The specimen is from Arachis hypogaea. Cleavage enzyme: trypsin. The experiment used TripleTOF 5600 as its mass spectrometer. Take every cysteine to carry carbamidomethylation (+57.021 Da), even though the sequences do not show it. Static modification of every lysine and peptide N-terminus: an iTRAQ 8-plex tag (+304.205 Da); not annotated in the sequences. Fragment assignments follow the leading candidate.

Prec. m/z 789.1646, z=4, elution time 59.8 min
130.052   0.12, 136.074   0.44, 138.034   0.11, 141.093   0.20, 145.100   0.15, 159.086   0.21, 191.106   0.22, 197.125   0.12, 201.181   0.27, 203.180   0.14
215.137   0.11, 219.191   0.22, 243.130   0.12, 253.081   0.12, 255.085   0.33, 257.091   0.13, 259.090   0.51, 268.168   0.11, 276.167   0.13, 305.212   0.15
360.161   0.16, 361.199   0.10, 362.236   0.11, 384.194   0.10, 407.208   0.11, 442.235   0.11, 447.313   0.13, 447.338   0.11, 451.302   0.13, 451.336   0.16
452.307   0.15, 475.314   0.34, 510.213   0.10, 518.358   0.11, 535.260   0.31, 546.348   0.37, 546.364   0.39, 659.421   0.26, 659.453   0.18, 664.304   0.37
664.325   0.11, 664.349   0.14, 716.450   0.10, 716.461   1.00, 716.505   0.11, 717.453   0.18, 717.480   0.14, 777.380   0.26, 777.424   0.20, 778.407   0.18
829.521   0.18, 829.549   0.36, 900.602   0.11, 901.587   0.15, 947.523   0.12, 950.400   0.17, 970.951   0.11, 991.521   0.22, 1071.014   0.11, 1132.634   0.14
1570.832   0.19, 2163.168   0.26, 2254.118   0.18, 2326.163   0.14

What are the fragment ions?
| m/z | ion |
|---|---|
| 276.167 | y2 |
| 407.208 | y3 |
| 535.260 | y4 |
| 664.304 | y5 |
| 777.380 | y6 |
| 991.521 | y8 |
| 970.951 | y16++ |
| 1071.014 | y18++ |
| 2254.118 | y19 |
| 362.236 | b1 |
| 475.314 | b2 |
| 546.348 | b3 |
| 716.461 | b5 |
| 829.549 | b6 |
| 2163.168 | b18 |
| 518.358 | a3 |
| 136.074 | imm(Y) |
| 305.212 | tag ion |

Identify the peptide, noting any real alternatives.
GLALGIALTVYGREEEADTLIEQMTR
P(correct): 99%
Not ruled out: none found

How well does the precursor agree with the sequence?
The error is -12.7 ppm relative to the theoretical m/z of 789.1746.